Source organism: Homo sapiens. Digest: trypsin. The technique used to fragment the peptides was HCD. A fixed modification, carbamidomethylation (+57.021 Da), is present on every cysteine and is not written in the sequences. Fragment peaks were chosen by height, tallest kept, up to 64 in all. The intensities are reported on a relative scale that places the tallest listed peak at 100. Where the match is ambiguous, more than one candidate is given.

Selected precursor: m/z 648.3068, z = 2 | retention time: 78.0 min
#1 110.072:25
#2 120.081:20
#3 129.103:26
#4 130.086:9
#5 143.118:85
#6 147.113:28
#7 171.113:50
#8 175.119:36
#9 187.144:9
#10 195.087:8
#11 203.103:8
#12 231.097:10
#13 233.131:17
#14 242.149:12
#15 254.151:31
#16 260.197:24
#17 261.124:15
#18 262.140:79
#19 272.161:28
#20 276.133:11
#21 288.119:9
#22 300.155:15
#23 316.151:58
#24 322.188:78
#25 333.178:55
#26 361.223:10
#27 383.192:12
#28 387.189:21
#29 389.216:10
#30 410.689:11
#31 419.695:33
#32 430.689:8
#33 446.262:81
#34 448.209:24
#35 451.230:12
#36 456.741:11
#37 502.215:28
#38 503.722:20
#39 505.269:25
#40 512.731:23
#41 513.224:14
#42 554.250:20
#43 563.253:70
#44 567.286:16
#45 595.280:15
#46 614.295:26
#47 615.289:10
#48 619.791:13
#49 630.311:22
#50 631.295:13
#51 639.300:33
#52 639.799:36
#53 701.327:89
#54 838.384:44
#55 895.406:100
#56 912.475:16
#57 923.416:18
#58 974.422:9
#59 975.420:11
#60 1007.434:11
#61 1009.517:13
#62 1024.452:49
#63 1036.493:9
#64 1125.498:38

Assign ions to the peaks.
y1 (175.119), y2 (322.188), y3 (451.230), y4 (614.295), y5 (701.327), y6 (838.384), y6(2+) (419.695), y7 (895.406), y7(2+) (448.209), y8 (1024.452), y8(2+) (512.731), y9 (1125.498), y9(2+) (563.253), y10(2+) (619.791), b2 (171.113), b3 (272.161), b6 (595.280), b9 (974.422), y6-H2O(2+) (410.689), y8-NH3 (1007.434), y8-H2O(2+) (503.722), y9-H2O(2+) (554.250), b3-H2O (254.151), b4-H2O (383.192), a2 (143.118), a6 (567.286), parent-H2O(2+) (639.300), parent-NH3(2+) (639.799), internal GH (195.087), internal TE-CO (203.103), internal TE (231.097), internal TEG (288.119), H immonium (110.072), F immonium (120.081)

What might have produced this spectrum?
GLTEGHSYEFR
Probability correct: 99%